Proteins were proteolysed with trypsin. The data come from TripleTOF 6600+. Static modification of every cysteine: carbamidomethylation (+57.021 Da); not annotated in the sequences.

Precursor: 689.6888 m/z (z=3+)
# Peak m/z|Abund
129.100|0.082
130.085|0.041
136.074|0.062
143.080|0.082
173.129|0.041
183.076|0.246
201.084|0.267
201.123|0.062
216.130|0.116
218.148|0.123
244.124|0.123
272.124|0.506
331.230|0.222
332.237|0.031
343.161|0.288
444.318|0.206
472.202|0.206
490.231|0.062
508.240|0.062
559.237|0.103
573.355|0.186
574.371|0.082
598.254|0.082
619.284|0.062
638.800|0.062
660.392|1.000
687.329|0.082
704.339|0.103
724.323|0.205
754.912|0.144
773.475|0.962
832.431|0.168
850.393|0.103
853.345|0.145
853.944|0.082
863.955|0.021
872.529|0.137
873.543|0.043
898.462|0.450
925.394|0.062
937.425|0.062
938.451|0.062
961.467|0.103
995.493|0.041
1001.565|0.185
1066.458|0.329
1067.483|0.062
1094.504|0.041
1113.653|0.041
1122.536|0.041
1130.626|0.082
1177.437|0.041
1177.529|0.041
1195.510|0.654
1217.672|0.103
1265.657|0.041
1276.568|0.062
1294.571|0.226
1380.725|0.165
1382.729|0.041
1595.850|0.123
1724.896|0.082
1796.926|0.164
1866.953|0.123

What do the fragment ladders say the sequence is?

The precursor ion at m/z 689.6888 carries charge 3+, so its neutral mass is 2066.045 Da.

In the y series, reading runs from the C-terminus and begins at water plus a proton (19.018):
y2 218.148: +199.130 = a gap that fits A + K (order open)
y3 331.230: +113.082 = L/I
y4 444.318: +113.088 = L/I
y5 573.355: +129.037 = E
y6 660.392: +87.037 = S
y7 773.475: +113.083 = L/I
y8 872.529: +99.054 = V
y10 1130.626: +258.097 = tentatively E + E
y11 1217.672: +87.046 = S
y12 1380.725: +163.053 = Y
y14 1595.850: +215.125 = a gap that fits K + S (order open)
y15 1724.896: +129.046 = E
y17 1866.953: +142.057 = tentatively A + A
Last y ion to whole peptide (MH+): 200.10 = a gap that fits A + E, or L/I + S, or T + V (order open)

We read the b series from the N-terminus, starting from a proton (1.007):
b2 201.084: +200.077 = a gap that fits A + E (order open)
b3 272.124: +71.040 = A
b4 343.161: +71.037 = A
b5 472.202: +129.041 = E
b6 559.237: +87.035 = S
b7 687.329: +128.092 = K
b8 850.393: +163.064 = Y
b9 937.425: +87.032 = S
b10 1066.458: +129.033 = E
b11 1195.510: +129.052 = E
b12 1294.571: +99.061 = V

That gives (200.077 Da)AAESKYSEEVLSELL(199.130 Da); these steps do not settle the rest. L = Leu or Ile.

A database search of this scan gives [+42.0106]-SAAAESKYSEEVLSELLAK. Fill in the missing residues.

The gap of 200.077 is [+42.0106]-SA, calculated 200.080.
The gap of 199.130 is AK, calculated 199.132.
Calculated mass 2066.042 Da; observed 2066.045 Da.

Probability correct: 99%
Peak annotations:
130.085 y1-NH3
136.074 imm(Y)
143.080 internal AA
183.076 b2-H2O
201.084 b2
201.123 y2-NH3
218.148 y2
272.124 b3
331.230 y3
343.161 b4
444.318 y4
472.202 b5
508.240 internal ESKY
559.237 b6
573.355 y5
598.254 b11++
660.392 y6
687.329 b7
704.339 b13++
754.912 y13++
773.475 y7
850.393 b8
853.944 y15-H2O++
872.529 y8
898.462 y16++
937.425 b9
1066.458 b10
1130.626 y10
1195.510 b11
1217.672 y11
1276.568 b12-H2O
1294.571 b12
1380.725 y12
1595.850 y14
1724.896 y15
1866.953 y17